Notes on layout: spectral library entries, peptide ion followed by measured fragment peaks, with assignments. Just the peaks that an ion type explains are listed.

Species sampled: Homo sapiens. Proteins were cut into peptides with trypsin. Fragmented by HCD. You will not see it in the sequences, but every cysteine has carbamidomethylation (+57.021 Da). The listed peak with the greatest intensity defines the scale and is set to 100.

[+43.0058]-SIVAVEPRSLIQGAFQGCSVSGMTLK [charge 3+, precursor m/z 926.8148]
(226.12, 76%) [b2-H2O+]
(244.13, 49%) [b2+]
(276.13, 15%) [int(FQ)]
(343.20, 90%) [b3+]
(361.24, 21%) [y3+]
(414.24, 84%) [b4+]
(513.31, 27%) [b5+]
(549.31, 25%) [y5+]
(636.34, 41%) [y6+]
(697.40, 17%) [b13++]
(822.44, 21%) [y8+]
(982.46, 33%) [y9+]
(1039.49, 100%) [y10+]
(1060.54, 16%) [y20-NH3++]
(1069.05, 47%) [y20++]
(1095.61, 16%) [b10+]
(1133.56, 14%) [y21++]
(1150.53, 20%) [y11-NH3+]
(1167.55, 50%) [y11+]
(1183.09, 25%) [y22++]
(1183.60, 53%) [y22++ iso1]
(1208.70, 39%) [b11+]
(1218.63, 48%) [y23++]
(1314.63, 32%) [y12+]
(1336.76, 22%) [b12+]
(1442.68, 22%) [y14+]
(1464.83, 34%) [b14+]
Confidence: 99%

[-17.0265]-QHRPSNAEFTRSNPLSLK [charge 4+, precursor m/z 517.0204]
(147.11, 42%) [y1+]
(173.13, 34%) [int(LS-CO)]
(201.12, 9%) [int(LS)]
(221.10, 26%) [a2+]
(249.10, 22%) [b2+]
(260.20, 23%) [y2+]
(286.14, 9%) [b5-H2O++]
(295.15, 9%) [b5++]
(343.16, 18%) [b6-H2O++]
(347.23, 28%) [y3+]
(352.17, 82%) [b6++]
(387.69, 44%) [b7++]
(405.20, 59%) [b3+]
(452.20, 14%) [b8++]
(503.57, 21%) [b13+++]
(512.76, 40%) [parent-NH3++++]
(513.02, 35%) [parent-NH3++++ iso1]
(557.37, 18%) [y5+]
(581.83, 100%) [y10++]
(589.28, 19%) [b5+]
(637.35, 13%) [y11-H2O++]
(646.36, 68%) [y11++]
(681.87, 31%) [y12++]
(703.33, 75%) [b6+]
(746.35, 43%) [b13-NH3++]
(754.85, 90%) [b13++]
(774.36, 32%) [b7+]
(782.41, 13%) [y14++]
(894.43, 22%) [b16-H2O++]
Confidence: 99%

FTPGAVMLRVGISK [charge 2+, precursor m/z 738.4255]
(104.05, 2%) [immonium M]
(120.08, 10%) [immonium F]
(129.10, 13%) [y1-H2O+]
(130.09, 4%) [y1-NH3+]
(147.11, 7%) [y1+]
(155.08, 5%) [int(PG)]
(173.13, 4%) [int(IS-CO)]
(201.12, 4%) [int(IS)]
(221.13, 11%) [a2+]
(226.12, 18%) [int(PGA)]
(234.15, 7%) [y2+]
(249.12, 5%) [b2+]
(325.19, 5%) [int(PGAV)]
(456.23, 2%) [b5-H2O+]
(537.33, 2%) [y10++]
(565.84, 1%) [y11++]
(605.37, 2%) [y12-H2O++]
(605.86, 2%) [y12-NH3++]
(614.37, 100%) [y12++]
(659.43, 2%) [y6+]
(664.89, 3%) [y13++]
(729.42, 4%) [parent-H2O++]
(772.52, 7%) [y7+]
(903.54, 15%) [y8+]
(1002.61, 9%) [y9+]
(1130.67, 9%) [y11+]
(1227.72, 18%) [y12+]
Confidence: 99%

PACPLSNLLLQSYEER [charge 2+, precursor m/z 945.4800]
(133.04, 36%) [immonium C(cam)]
(141.10, 6%) [a2+]
(169.10, 36%) [b2+]
(175.12, 9%) [y1+]
(199.18, 8%) [int(LL-CO)]
(201.12, 5%) [int(LS)]
(227.18, 23%) [int(LL)]
(301.13, 26%) [a3+]
(304.16, 7%) [y2+]
(329.13, 97%) [b3+]
(371.18, 20%) [int(CPL)]
(539.27, 15%) [b5+]
(596.27, 7%) [y4+]
(626.30, 10%) [b6+]
(683.30, 39%) [y5+]
(781.41, 10%) [y13++]
(811.36, 40%) [y6+]
(853.42, 18%) [b8+]
(861.43, 19%) [y14++]
(924.45, 37%) [y7+]
(1037.53, 51%) [y8+]
(1150.60, 20%) [y9+]
(1264.64, 25%) [y10+]
(1351.67, 42%) [y11+]
(1561.82, 100%) [y13+]
Confidence: 99%